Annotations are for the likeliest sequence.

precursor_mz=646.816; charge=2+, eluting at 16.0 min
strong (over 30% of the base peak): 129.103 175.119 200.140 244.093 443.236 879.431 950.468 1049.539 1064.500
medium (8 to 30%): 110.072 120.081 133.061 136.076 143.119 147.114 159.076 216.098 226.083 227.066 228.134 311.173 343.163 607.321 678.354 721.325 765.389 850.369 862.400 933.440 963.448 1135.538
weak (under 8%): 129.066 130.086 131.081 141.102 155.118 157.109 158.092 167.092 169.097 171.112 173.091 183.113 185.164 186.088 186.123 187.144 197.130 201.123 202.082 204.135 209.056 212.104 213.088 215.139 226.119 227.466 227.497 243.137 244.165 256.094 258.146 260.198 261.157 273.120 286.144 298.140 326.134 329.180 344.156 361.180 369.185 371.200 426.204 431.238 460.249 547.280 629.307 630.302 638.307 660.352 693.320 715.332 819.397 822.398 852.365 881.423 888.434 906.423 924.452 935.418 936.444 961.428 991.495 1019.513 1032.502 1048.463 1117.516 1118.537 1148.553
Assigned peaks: 244.093 = b2 | 950.468 = y8 | 879.431 = y7 | 1049.539 = y9 | 200.140 = int(QV-CO) | 175.119 = y1 | 765.389 = y6 | 343.163 = b3 | 228.134 = int(QV) | 678.354 = y5 | 120.081 = immonium F | 227.066 = b2-NH3 | 607.321 = y4 | 226.083 = b2-H2O | 933.440 = y8-NH3 | 143.119 = int(VA-CO) | 216.098 = a2 | 159.076 = int(SA) | 862.400 = y7-NH3 | 460.249 = y3 | 361.180 = y2 | 158.092 = y1-NH3 | 1032.502 = y9-NH3 | 171.112 = int(VA) | 273.120 = int(ANS) | 186.088 = int(AN) | 131.081 = int(SA-CO) | 326.134 = b3-NH3 | 344.156 = y2-NH3 | 202.082 = int(NS) | 660.352 = y5-H2O | 638.307 = prec-NH3^2+ | 157.109 = y1-H2O
Likeliest peptide: DQVANSAFVE[Carbamidomethyl]R (prob. 0.90)
Chemical formula: C54H85N17O20; Matched intensity: 53%; Backbone bonds with an ion: 9 of 10; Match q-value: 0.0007; Source protein: Heat shock protein HSP 90-alpha (HSP90AA1, P07900)

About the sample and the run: The sample material stems from Homo sapiens. The proteins underwent trypsin digestion. These are HCD spectra acquired on Q Exactive HF.